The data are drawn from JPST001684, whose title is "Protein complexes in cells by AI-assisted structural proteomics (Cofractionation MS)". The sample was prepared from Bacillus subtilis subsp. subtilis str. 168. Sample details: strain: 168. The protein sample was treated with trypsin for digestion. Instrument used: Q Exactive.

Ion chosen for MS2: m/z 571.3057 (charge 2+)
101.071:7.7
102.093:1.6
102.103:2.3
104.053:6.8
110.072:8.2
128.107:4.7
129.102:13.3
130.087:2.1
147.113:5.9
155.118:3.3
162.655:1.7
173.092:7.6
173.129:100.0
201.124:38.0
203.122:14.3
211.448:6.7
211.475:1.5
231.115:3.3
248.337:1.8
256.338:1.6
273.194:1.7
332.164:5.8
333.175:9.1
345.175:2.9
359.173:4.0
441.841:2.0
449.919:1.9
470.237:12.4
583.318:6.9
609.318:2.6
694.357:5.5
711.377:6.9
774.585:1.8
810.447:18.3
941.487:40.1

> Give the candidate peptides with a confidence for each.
{"TVMVQLHGEK": 0.99}

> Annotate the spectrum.
a2 (173.129) | y8 (941.487) | b2 (201.124) | y7 (810.447) | internal VM-CO (203.122) | y1-H2O (129.102) | y4 (470.237) | y3 (333.175) | H immonium (110.072) | Q immonium (101.071) | y5 (583.318) | y6 (711.377) | M immonium (104.053) | y1 (147.113) | b3 (332.164) | y6-NH3 (694.357) | internal MVQ (359.173) | internal VM (231.115) | y1-NH3 (130.087)

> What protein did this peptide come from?
Uncharacterized protein YjjA (yjjA, O34394), residues 139 to 148.

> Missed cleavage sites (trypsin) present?
Count: 0.